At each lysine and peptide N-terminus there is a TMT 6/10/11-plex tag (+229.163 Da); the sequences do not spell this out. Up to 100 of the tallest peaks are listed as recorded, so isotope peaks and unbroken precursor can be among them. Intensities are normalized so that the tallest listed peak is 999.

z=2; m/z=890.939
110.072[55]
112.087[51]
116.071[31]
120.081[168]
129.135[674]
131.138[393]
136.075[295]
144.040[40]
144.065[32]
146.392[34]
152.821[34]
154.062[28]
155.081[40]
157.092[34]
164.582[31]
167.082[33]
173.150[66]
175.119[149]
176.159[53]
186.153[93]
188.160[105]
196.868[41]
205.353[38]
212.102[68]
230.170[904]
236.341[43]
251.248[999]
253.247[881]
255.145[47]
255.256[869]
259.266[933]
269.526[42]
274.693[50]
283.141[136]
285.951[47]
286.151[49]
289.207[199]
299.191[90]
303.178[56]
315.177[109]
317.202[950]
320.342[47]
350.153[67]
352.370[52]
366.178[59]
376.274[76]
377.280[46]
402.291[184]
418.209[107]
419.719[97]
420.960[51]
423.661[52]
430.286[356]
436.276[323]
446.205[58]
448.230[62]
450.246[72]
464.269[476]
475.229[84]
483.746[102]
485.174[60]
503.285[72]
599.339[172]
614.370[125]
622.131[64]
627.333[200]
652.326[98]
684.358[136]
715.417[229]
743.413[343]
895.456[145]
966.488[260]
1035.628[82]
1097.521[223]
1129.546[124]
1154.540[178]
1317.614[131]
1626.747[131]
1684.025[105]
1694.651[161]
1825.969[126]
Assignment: SFYGPGGAYAMFAGR [0.99]
Modifications: only the fixed ones | Formula: C80[13C]4H118N19[15N]O21S | Calculated mass: 1779.8606 Da | Intensity explained: 47% | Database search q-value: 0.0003 | Protein: Bifunctional protein GlmU (KIW84_051138, A0A9D4WLX3) | Location: 36-50 | Order not fixed by the main ion series: P5-G7, A10-M11, A13-G14
Fragment annotation: y1+ (175.12), y3+ (303.18), y4+ (450.25), y6+ (652.33), y11+ (1097.52), y12+ (1154.54), y13+ (1317.61), b1+ (317.20), b2+ (464.27), b3+ (627.33), b4+ (684.36), b7+ (895.46), b8+ (966.49), b9+ (1129.55), y3-NH3+ (286.15), a1+ (289.21), a2+ (436.28), a3+ (599.34), internal-GPG (212.10), internal-PGGA (283.14), internal-AMF (350.15), internal-PGGAY (446.21), R-NH3 immonium (112.09), F immonium (120.08), Y immonium (136.08), whole tag (230.17), reporter (129.14), reporter (131.14)

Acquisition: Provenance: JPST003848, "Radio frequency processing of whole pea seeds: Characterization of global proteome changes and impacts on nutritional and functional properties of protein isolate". The sample was prepared from Lathyrus oleraceus subsp. oleraceus. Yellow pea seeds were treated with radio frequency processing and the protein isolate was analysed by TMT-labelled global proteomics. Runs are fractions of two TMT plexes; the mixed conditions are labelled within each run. Experimental condition: material: seed protein isolate. The sample was digested using trypsin. The mass spectrometer was Q Exactive.